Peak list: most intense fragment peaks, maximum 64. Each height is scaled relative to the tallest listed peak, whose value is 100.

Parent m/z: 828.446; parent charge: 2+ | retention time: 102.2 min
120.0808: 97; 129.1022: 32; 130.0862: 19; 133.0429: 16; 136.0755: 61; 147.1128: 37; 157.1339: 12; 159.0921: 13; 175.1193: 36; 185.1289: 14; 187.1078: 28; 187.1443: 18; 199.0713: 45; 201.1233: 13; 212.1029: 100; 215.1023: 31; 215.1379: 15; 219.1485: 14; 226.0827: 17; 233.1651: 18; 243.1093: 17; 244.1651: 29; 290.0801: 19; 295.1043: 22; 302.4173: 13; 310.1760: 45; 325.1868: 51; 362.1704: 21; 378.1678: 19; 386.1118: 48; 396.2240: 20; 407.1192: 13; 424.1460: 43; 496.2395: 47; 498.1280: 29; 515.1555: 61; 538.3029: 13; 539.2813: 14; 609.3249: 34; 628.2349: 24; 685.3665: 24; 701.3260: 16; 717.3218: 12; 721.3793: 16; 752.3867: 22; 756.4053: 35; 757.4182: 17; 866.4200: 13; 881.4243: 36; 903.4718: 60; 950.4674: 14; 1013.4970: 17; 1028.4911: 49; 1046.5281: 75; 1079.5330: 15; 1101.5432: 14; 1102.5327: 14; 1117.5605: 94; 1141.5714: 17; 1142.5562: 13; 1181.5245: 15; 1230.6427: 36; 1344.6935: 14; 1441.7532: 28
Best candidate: ITPNLAE(me)FAFSLYR
Match confidence: 90%
Next best: none close
Mods: methylation on E7
Chemical formula: C79H118N18O21
Calculated monoisotopic mass: 1654.8719 Da
Explained intensity: 39%
Cleavages seen: 10 of 13
Residues the ladder does not order: I1-T2, S11-Y13
Explained peaks: 120.0808: imm. F, 136.0755: imm. Y, 175.1193: y1, 187.1443: a2, 215.1379: b2, 325.1868: int PNL, 362.1704: int AE(me)F, 396.2240: int PNLA, 538.3029: y4, 539.2813: int PNLAE(me), 685.3665: y5, 721.3793: y12^2, 756.4053: y6, 903.4718: y7, 1046.5281: y8, 1101.5432: b10-NH3, 1117.5605: y9, 1230.6427: y10, 1344.6935: y11, 1441.7532: y12

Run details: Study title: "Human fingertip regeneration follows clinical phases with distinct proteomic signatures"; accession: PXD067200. The biological material was derived from Homo sapiens. Sample details: material: wound fluid; clinical group: fingertip amputation wound; treatment: silicone finger cap. The digestion used trypsin. The mass spectrometer used for acquisition was Q Exactive HF.